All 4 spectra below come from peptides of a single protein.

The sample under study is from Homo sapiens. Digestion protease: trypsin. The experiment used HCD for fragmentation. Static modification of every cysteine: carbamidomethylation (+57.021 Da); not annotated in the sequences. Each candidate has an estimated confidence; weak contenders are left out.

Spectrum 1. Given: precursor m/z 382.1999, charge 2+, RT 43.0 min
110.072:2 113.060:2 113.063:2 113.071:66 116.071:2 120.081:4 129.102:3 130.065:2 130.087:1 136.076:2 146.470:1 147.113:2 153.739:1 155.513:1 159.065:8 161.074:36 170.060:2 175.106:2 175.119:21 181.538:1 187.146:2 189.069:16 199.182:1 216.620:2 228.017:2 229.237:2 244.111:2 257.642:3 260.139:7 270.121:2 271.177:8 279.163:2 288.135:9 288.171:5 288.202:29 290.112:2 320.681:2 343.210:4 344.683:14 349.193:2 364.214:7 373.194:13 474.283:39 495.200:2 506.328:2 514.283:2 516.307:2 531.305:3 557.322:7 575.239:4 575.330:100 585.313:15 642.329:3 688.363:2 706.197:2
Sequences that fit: {"GMTWLR": "85%"}
Ions assigned: 161.074 -> a2, 175.119 -> y1, 189.069 -> b2, 260.139 -> internal TW-CO, 271.177 -> y2-NH3, 279.163 -> y4-H2O^2, 288.135 -> internal TW, 288.171 -> y4^2, 288.202 -> y2, 344.683 -> y5-H2O^2, 373.194 -> parent-H2O^2, 474.283 -> y3, 557.322 -> y4-H2O, 575.330 -> y4, 688.363 -> y5-H2O

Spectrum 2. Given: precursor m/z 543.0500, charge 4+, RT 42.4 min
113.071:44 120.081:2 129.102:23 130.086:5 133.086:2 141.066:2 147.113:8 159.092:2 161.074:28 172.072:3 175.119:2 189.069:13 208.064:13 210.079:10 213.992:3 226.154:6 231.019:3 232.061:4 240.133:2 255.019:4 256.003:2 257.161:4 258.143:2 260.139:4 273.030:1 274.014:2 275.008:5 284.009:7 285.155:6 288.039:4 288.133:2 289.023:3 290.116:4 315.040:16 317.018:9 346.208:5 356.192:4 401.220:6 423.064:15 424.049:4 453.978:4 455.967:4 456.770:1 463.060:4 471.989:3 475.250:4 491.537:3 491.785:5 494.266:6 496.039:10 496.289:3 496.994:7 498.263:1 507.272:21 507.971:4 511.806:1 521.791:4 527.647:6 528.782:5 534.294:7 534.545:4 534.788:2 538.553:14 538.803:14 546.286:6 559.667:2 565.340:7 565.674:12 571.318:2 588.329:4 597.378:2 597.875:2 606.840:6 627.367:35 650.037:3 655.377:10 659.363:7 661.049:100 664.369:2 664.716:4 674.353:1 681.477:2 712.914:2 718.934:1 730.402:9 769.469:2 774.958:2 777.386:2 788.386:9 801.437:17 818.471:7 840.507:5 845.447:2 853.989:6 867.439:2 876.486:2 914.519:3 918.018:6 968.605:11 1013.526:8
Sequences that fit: {"GMTWLRVIAKPKNQAEAQK": "90%"}
Ions assigned: 129.102 -> y1-H2O, 130.086 -> y1-NH3, 147.113 -> y1, 159.092 -> Imm-W, 161.074 -> a2, 189.069 -> b2, 226.154 -> internal KP, 257.161 -> y2-H2O, 258.143 -> y2-NH3, 260.139 -> internal TW-CO, 288.133 -> internal TW, 290.116 -> b3, 346.208 -> y3, 401.220 -> internal TWL, 475.250 -> y4, 496.039 -> y17^4, 496.289 -> y17^4+i, 498.263 -> y9-H2O^2, 507.272 -> y9^2, 527.647 -> y14^3, 538.553 -> parent-H2O^4, 538.803 -> parent-NH3^4, 546.286 -> y5, 565.340 -> y15^3, 565.674 -> y15^3+i, 571.318 -> y10^2, 606.840 -> y11^2, 627.367 -> b11^2, 661.049 -> y17^3, 674.353 -> y6, 712.914 -> y13^2, 788.386 -> y7, 1013.526 -> y9

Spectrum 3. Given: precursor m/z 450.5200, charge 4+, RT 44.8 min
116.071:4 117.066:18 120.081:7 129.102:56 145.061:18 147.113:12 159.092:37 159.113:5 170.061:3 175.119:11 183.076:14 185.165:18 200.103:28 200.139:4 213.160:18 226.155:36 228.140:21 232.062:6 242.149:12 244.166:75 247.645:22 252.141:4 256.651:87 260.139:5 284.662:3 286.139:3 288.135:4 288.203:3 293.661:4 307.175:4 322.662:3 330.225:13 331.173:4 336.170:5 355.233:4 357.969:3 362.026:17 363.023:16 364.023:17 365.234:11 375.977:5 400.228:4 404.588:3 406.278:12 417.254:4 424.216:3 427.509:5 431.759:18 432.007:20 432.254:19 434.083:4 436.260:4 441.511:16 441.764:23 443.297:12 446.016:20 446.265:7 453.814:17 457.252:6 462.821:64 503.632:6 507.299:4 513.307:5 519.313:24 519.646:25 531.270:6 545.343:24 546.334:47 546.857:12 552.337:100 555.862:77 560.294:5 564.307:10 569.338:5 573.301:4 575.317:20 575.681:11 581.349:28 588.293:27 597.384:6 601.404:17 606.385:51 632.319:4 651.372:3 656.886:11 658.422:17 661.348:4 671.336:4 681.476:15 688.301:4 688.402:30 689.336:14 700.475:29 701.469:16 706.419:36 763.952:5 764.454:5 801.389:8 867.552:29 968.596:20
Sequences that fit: {"GSVRGMTWLRVIAKPK": "90%"}
Ions assigned: 117.066 -> a2, 129.102 -> y1-H2O, 145.061 -> b2, 147.113 -> y1, 159.092 -> Imm-W, 226.155 -> y2-H2O, 244.166 -> y2, 286.139 -> b6-NH3^2, 336.170 -> b7-H2O^2, 355.233 -> y3-NH3, 400.228 -> b4, 404.588 -> y10^3, 406.278 -> y7^2, 436.260 -> y15^4, 443.297 -> y4, 446.016 -> parent-H2O^4, 446.265 -> parent-NH3^4, 457.252 -> b5, 462.821 -> y8^2, 519.313 -> y13^3, 519.646 -> y13^3+i, 552.337 -> y14^3, 555.862 -> y9^2, 560.294 -> a6, 581.349 -> y15^3, 588.293 -> b6, 597.384 -> y10-H2O^2, 606.385 -> y10^2, 661.348 -> a7, 671.336 -> b7-H2O, 689.336 -> b7

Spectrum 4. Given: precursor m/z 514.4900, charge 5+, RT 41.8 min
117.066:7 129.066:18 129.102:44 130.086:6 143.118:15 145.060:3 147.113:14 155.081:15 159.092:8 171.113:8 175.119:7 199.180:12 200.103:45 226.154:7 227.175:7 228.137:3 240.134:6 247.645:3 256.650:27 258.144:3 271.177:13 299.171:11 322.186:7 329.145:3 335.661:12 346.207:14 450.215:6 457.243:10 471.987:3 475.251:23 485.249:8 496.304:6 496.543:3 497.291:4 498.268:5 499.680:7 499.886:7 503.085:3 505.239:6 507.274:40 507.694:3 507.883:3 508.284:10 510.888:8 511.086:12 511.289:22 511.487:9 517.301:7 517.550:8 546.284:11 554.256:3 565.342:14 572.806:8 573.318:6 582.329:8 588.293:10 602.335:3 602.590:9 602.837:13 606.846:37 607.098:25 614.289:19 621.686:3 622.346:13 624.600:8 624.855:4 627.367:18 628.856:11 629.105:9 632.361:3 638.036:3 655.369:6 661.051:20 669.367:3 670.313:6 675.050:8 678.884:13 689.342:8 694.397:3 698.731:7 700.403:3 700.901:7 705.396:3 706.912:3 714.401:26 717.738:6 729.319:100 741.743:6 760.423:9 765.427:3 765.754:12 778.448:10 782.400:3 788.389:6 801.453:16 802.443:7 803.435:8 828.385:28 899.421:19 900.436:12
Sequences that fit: {"GSVRGMTWLRVIAKPKNQAEAQK": "99%"}
Ions assigned: 117.066 -> a2, 129.102 -> y1-H2O, 130.086 -> y1-NH3, 145.060 -> b2, 147.113 -> y1, 159.092 -> Imm-W, 258.144 -> y2-NH3, 329.145 -> internal QAE, 346.207 -> y3, 457.243 -> y4-H2O, 475.251 -> y4, 498.268 -> y9-H2O^2, 503.085 -> y22^5, 507.274 -> y9^2, 510.888 -> parent-H2O^5, 511.086 -> parent-NH3^5, 511.289 -> parent-NH3^5+i, 511.487 -> parent-NH3^5+2i, 546.284 -> y5, 565.342 -> y15^3, 572.806 -> b10^2, 588.293 -> b6, 606.846 -> y11^2, 622.346 -> b11^2, 627.367 -> y16^3, 632.361 -> b17^3, 661.051 -> y17^3, 675.050 -> b18^3, 678.884 -> b12^2, 689.342 -> b7, 698.731 -> b19^3, 705.396 -> b13-H2O^2, 714.401 -> b13^2, 741.743 -> b20^3, 765.427 -> b21^3, 778.448 -> b14^2, 788.389 -> y7

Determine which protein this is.
Nectin-2 (NECTIN2, Q92692).

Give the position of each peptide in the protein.
GSVRGMTWLRVIAKPK (148-163), GSVRGMTWLRVIAKPKNQAEAQK (148-170), GMTWLR (152-157), GMTWLRVIAKPKNQAEAQK (152-170).

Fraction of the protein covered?
4% of the protein: 23 of 538 residues.